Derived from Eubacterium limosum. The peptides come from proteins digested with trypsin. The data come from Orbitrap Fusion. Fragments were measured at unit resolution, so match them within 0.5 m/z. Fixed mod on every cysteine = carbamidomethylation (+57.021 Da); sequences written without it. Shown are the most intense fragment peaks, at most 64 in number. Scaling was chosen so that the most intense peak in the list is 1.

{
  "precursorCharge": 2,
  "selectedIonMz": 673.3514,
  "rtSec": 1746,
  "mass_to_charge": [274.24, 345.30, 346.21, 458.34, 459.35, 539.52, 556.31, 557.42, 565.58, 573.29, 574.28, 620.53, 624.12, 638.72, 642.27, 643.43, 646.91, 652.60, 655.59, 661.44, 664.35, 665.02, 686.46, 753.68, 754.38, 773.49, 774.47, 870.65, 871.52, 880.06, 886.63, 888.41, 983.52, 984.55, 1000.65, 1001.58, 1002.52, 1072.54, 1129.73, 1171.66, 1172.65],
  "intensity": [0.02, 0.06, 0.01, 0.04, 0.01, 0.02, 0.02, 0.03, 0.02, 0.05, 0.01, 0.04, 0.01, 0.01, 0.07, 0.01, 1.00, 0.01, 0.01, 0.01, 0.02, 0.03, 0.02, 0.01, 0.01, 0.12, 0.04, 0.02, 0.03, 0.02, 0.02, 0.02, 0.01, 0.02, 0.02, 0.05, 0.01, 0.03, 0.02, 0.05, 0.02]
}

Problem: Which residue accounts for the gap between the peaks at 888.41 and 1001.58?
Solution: The peaks are 113.17 apart, matching leucine or isoleucine (L/I) with residue mass 113.08.

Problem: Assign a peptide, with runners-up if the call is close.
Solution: {"SEENLSEVLAVR": "99%"}

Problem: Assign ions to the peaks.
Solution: 274.24 is y2; 345.30 is y3; 458.34 is y4; 459.35 is y4 13C; 556.31 is b5-NH3; 557.42 is y5; 573.29 is b5; 574.28 is b5 13C; 642.27 is b6-H2O; 643.43 is b6-H2O 13C; 664.35 is prec-H2O^2; 686.46 is y6; 773.49 is y7; 774.47 is y7 13C; 871.52 is b8-NH3; 888.41 is b8; 1001.58 is b9; 1002.52 is b9 13C; 1072.54 is b10; 1171.66 is b11; 1172.65 is b11 13C

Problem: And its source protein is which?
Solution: Lysine--tRNA ligase (lysS, A0AAC9QSX8), residues 2 to 13.

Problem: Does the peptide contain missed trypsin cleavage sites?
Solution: No.